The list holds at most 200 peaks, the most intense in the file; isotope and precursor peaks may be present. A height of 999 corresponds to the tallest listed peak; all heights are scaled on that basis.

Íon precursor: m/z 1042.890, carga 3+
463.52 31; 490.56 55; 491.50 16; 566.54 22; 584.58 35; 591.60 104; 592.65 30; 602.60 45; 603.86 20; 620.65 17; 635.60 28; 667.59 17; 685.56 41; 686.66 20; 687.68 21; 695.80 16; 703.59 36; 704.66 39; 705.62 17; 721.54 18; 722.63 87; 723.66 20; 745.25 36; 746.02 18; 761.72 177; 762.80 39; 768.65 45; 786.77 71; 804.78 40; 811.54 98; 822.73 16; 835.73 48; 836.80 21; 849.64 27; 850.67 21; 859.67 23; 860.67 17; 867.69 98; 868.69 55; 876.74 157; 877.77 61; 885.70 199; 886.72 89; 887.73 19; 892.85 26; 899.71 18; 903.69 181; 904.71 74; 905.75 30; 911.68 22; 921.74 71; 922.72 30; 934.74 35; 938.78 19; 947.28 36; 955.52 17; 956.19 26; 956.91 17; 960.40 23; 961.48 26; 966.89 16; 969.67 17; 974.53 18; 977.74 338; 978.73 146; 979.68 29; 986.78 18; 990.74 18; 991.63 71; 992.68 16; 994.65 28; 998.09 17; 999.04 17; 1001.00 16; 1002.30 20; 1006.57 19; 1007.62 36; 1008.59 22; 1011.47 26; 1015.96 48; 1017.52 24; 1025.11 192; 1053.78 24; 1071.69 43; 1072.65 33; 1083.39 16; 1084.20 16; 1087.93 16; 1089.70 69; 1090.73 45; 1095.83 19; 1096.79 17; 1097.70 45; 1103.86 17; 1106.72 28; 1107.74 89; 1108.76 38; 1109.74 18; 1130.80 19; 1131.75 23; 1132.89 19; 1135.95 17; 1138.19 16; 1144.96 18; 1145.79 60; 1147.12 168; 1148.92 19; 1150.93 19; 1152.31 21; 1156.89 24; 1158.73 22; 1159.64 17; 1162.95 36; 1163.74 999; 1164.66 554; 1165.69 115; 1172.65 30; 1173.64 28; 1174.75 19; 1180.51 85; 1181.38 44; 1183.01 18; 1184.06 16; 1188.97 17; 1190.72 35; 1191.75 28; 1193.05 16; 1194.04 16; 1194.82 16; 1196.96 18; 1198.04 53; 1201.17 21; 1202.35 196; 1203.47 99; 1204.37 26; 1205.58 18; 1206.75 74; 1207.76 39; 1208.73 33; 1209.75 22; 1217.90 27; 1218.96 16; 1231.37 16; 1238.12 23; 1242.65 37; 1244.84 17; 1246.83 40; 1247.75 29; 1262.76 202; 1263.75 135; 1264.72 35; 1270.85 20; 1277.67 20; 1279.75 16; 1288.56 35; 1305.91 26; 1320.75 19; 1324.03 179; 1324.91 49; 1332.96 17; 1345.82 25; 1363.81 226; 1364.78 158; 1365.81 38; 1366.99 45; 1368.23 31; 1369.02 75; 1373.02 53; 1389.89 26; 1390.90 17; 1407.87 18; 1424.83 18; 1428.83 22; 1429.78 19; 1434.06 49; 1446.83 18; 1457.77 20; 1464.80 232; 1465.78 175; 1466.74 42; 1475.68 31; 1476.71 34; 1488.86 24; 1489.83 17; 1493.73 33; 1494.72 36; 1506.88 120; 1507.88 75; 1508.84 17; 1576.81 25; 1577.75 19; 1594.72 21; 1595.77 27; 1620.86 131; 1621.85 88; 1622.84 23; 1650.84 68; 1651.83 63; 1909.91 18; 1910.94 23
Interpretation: LAVVPQGGNTGLVGGSVPVFDEVVLSTAAMNK
P(correct): 99%
Competing matches: none in contention
Calculated monoisotopic mass: 3125.6431 Da
Bond coverage: 4 of 31
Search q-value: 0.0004
From protein: FAD-binding PCMH-type domain-containing protein (CHLRE_08g370550v5, A0A2K3DH85)
Protein positions: 83-114
Organism: Chlamydomonas reinhardtii
Precursor neutral mass: 3125.648 Da
Residues whose order the peaks leave open: L1-G11, G14-V17, P18-K32
Ion assignments: 1363.81 is y28-H2O(2+), 1324.03 is b28-H2O(2+) or y27(2+), 1620.86 is y15, 1506.88 is b17, 1107.74 is b12, 1621.85 is y15 M+1, 722.63 is b8 or y7, 1507.88 is b17 M+1, 1206.75 is b13, 1207.76 is b13 M+1, 1108.76 is b12 M+1, 994.65 is b11

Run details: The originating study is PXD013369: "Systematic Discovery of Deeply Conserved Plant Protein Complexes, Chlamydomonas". The sample material stems from Chlamydomonas reinhardtii. Sample details: run type: fraction series; material: whole cells; fraction: 50. Proteins were cut into peptides with trypsin. Which fragmentation method? CID. MS2 resolution: low (0.5 m/z tolerance).